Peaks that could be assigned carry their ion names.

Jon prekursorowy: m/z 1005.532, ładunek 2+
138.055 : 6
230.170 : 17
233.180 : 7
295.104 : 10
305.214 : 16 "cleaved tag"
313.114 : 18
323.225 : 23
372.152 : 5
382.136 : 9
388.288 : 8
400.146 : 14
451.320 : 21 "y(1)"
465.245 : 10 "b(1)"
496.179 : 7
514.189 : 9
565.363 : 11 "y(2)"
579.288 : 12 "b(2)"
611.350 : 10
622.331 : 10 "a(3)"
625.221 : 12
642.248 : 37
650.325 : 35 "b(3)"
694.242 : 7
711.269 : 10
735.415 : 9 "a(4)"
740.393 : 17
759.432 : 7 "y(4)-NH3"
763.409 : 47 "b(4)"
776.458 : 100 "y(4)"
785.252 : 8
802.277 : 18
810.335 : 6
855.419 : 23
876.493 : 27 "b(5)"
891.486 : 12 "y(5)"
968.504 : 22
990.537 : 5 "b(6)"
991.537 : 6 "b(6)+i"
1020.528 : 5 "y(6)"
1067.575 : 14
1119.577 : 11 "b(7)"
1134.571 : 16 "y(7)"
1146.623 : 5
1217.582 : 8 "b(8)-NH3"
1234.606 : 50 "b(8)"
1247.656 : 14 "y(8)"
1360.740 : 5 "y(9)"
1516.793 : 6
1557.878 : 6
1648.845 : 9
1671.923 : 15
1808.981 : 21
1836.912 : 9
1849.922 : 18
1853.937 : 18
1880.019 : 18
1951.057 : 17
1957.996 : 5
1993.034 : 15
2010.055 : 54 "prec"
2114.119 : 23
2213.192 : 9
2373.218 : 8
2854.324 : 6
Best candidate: (+304.21)-C(+57.02)NAIINEDPNNK(+304.21) 99%
PTMs: a TMTpro tag on the N-terminus, carbamidomethylation on C1 and a TMTpro tag on K12 | Bonds covered: 10 of 11 | Protein match: Kinesin-like protein KIF1A (Kif1a, F1M4A4) | Location: 356-367 | Order not fixed by the main ion series: P9-N10

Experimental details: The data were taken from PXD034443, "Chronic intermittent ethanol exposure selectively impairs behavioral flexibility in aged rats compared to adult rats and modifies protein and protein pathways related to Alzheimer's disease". The analysed material came from Rattus norvegicus. Experimental condition: material: hippocampus; time: young adult (8 weeks old at start); tmt mix: ethanol gavage and water gavage rats; fraction: 21. Digested with trypsin. Measured on Q Exactive HF.